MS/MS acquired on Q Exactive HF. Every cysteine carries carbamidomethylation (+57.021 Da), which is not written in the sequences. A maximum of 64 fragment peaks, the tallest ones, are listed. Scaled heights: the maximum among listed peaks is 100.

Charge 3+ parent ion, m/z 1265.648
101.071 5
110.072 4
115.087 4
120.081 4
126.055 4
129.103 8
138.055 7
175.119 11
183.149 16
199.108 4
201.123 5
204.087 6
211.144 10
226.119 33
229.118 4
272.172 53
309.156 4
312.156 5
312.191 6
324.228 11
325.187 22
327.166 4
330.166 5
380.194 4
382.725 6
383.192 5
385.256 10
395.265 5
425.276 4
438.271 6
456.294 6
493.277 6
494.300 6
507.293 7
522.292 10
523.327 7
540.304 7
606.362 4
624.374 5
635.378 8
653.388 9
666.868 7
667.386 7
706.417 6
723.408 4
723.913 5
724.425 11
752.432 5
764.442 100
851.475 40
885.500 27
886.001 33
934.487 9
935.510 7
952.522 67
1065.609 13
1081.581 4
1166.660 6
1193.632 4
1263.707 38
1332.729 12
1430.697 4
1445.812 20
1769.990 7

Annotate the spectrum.
175.119 (y1 +R), 272.172 (y2 +P), 385.256 (y3 +L), 456.294 (y4 +A), 667.386 (y6 +PN), 764.442 (y7 +P), 382.725 (y7^2), 851.475 (y8 +S), 952.522 (y9 +T), 1065.609 (y10 +I), 1166.660 (y11 +T), 1263.707 (y12 +P), 1430.697 (y13 +S[+79.9663]), 934.487 (y17^2), 229.118 (b2 +EV), 330.166 (b3 +T), 540.304 (b5 +PI), 653.388 (b6 +L), 724.425 (b7 +A), 1081.581 (b10 +QTQ), 1332.729 (y13-H3PO4), 666.868 (y13-H3PO4^2), 1445.812 (y14-H3PO4), 723.408 (y14-H3PO4^2), 1769.990 (y17-H3PO4), 885.500 (y17-H3PO4^2), 312.156 (b3-H2O), 522.292 (b5-H2O), 635.378 (b6-H2O), 706.417 (b7-H2O), 201.123 (a2), 183.149 (internal PI-CO), 199.108 (internal TP), 211.144 (internal PI), 226.119 (internal PQ), 309.156 (internal PPN), 312.191 (internal TPI), 324.228 (internal PIL), 325.187 (internal PQV), 327.166 (internal PQT), 380.194 (internal PPNA), 383.192 (internal TSPP), 395.265 (internal PILA), 425.276 (internal TPIL), 438.271 (internal PQVL), 493.277 (internal PPNAL), 523.327 (internal PILAQ), 624.374 (internal PILAQT), 101.071 (immonium Q), 723.913 (y14-H3PO4^2 M+1), 886.001 (y17-H3PO4^2 M+1)

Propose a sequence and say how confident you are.
EVTPILAQTQSSGPQTSTTPQVLS[+79.9663]PTITSPPNALPR
ID confidence: 0.99